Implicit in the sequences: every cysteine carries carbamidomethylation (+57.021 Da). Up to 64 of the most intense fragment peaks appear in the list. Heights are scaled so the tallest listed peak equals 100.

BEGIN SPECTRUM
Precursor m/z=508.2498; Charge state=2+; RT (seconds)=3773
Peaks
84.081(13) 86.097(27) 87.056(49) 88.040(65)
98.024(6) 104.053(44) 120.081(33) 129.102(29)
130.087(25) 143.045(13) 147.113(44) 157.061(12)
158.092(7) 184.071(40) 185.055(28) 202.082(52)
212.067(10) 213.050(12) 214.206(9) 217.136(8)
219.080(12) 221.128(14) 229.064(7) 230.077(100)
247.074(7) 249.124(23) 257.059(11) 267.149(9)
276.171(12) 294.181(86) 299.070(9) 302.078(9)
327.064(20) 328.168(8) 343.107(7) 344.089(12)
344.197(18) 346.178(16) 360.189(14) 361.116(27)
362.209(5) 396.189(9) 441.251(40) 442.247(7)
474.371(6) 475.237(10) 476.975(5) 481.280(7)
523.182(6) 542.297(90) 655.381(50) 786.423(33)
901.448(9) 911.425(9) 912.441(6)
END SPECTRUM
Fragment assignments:
m/z 84.081: immonium K-NH3
m/z 86.097: immonium L/I
m/z 87.056: a1
m/z 88.040: immonium D
m/z 104.053: immonium M
m/z 120.081: immonium F
m/z 129.102: y1-H2O
m/z 130.087: y1-NH3
m/z 147.113: y1
m/z 202.082: a2
m/z 212.067: b2-H2O
m/z 213.050: b2-NH3
m/z 219.080: internal-DM-CO
m/z 221.128: internal-TF-CO
m/z 230.077: b2
m/z 247.074: internal-DM
m/z 249.124: internal-TF
m/z 276.171: y2-H2O
m/z 294.181: y2
m/z 328.168: internal-MIT-H2O
m/z 343.107: b3-H2O
m/z 344.089: b3-NH3
m/z 344.197: internal-ITF-H2O
m/z 346.178: internal-MIT
m/z 361.116: b3
m/z 362.209: internal-ITF
m/z 396.189: internal-TFF
m/z 441.251: y3
m/z 542.297: y4
m/z 655.381: y5
m/z 786.423: y6
m/z 901.448: y7
Potential peptides:
* NDMITFFK (prob. 0.99)
PTMs: none
Chemical formula: C47H70N10O13S
Calculated mass: 1014.4845 Da
Error: +0.6 ppm
Share of listed intensity explained: 79%
Cleavages seen: 7 of 7
Source protein: Uncharacterized protein (ASPBRDRAFT_179032, A0A1L9UH85)
Species: Aspergillus brasiliensis
Neutral mass: 1014.485 Da

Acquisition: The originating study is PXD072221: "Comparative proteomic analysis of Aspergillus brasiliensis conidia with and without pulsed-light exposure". The sample is from Aspergillus brasiliensis CBS 101740. Sample details: strain: CBS 101740; material: conidia; treatment: pulsed light; dose: 1.24 J/cm2. The proteins were cleaved with trypsin. Acquisition instrument: Q Exactive HF.